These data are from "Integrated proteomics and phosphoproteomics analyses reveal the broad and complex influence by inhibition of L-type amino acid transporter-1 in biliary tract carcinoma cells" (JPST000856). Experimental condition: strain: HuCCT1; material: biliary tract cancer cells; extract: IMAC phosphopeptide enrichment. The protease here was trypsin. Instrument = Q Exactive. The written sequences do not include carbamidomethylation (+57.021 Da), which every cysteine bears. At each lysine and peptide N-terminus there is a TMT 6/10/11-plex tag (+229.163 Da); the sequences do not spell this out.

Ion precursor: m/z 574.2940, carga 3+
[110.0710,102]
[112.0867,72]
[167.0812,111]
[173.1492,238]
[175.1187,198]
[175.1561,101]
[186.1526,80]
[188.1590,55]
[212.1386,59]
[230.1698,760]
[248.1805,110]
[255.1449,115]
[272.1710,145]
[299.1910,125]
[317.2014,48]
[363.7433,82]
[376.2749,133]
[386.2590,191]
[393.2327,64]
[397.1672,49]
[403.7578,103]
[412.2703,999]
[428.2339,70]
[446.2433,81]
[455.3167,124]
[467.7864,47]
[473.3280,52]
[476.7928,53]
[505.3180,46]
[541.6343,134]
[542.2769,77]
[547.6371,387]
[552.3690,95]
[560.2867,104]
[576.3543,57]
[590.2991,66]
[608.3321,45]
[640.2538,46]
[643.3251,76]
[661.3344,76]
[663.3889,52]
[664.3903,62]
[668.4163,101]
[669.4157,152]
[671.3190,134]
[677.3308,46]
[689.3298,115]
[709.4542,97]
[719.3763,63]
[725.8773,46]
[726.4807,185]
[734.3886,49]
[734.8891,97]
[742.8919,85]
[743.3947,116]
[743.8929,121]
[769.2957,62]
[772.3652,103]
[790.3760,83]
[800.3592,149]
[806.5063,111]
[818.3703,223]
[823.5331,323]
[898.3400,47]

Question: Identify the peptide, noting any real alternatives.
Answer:
1. S(+79.97)ENEEPPKPR [0.99]

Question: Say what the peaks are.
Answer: Imm-R-NH3 = 112.0867; y1 = 175.1187; tag ion = 230.1698; y2-NH3 = 255.1449; y2 = 272.1710; y4++ = 363.7433; b1 = 397.1672; y5-NH3++ = 403.7578; y5++ = 412.2703; b2-H3PO4 = 428.2339; y6-H2O++ = 467.7864; y6++ = 476.7928; prec-H3PO4+++ = 541.6343; b3-H3PO4 = 542.2769; internal PPK = 552.3690; b3 = 640.2538; b4-H3PO4 = 671.3190; y4-NH3 = 709.4542; y4 = 726.4807; b4 = 769.2957; b5-H3PO4 = 800.3592; y5-NH3 = 806.5063; y5 = 823.5331; b5 = 898.3400

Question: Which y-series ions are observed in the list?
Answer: y1, y2, y4, y5 and y6.

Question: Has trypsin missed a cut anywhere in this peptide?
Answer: Zero missed sites.